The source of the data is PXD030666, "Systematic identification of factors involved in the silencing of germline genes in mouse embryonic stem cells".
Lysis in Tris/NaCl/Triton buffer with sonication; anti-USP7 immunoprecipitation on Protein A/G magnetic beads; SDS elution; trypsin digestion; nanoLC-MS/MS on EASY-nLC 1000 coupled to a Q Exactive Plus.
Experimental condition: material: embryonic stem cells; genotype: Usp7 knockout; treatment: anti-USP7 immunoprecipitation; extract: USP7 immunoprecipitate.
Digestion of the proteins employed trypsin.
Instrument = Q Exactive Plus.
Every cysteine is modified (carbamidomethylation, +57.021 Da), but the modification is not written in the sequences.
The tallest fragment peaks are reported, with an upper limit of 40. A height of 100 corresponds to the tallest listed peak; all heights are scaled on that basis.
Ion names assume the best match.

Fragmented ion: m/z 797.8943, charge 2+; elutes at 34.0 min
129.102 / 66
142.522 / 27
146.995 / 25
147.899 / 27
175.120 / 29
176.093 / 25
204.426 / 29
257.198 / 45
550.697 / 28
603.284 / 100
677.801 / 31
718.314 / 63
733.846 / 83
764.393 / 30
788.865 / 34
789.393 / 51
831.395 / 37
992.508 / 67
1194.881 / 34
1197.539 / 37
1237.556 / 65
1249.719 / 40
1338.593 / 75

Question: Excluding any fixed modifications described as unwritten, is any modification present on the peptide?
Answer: Yes, this peptide has deamidation on N9.

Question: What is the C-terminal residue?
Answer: Arginine, written R.

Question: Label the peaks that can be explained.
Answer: 175.120 [y(1)+], 257.198 [b(2)+], 603.284 [y(6)+], 718.314 [y(7)+], 733.846 [y(14)++], 764.393 [b(7)+], 789.393 [parent-NH3++], 831.395 [y(8)+], 992.508 [b(9)+], 1237.556 [y(12)+], 1338.593 [y(13)+]

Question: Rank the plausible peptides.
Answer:
1. KKTGYGEIN(+0.98)GNAGER, 99%

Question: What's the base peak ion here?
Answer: The signal at m/z 603.284 is annotated y(6)+: the last 6 residues (GNAGER), charge 1+.

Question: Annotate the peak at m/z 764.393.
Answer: The signal at m/z 764.393 corresponds to b(7)+, namely the first 7 residues (KKTGYGE), charge 1+.

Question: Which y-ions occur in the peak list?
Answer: y1, y6, y7, y8, y12, y13 and y14.

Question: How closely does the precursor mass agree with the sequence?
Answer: Calculated m/z 797.8946 implies an error of -0.4 ppm.